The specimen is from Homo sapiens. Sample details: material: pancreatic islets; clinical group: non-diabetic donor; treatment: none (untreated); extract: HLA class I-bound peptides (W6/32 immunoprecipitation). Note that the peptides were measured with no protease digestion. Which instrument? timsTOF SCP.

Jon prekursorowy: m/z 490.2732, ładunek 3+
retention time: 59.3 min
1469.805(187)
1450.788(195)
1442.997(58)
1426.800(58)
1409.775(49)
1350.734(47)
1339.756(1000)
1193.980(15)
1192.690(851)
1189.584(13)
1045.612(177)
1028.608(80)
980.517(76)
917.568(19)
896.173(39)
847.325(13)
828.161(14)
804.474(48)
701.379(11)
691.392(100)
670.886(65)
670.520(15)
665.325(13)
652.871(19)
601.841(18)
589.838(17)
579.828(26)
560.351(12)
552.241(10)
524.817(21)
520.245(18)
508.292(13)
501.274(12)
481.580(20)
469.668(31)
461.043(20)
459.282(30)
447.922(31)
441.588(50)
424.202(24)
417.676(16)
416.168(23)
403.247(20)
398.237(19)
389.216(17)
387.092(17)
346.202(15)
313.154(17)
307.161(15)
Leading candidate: (+42.01)-SFFQLLMKRKE
ID confidence: high, 99%
PTMs: acetylation on the N-terminus; Chemical formula: C68H109N17O17S; Theoretical neutral mass: 1467.7908 Da; Explained intensity: 66%; Bond coverage: 7 of 10; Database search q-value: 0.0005; Neutral mass: 1467.798 Da; Order not shown by the fragments: K8-E11
Assignments: y5++ 346.20; internal FQL 389.22; y9+++ 398.24; y7++ 459.28; b4+ 552.24; y4+ 560.35; b10-NH3++ 652.87; b5+ 665.33; y5+ 691.39; y6+ 804.47; y7+ 917.57; y8-NH3+ 1028.61; y8+ 1045.61; y9+ 1192.69; y10+ 1339.76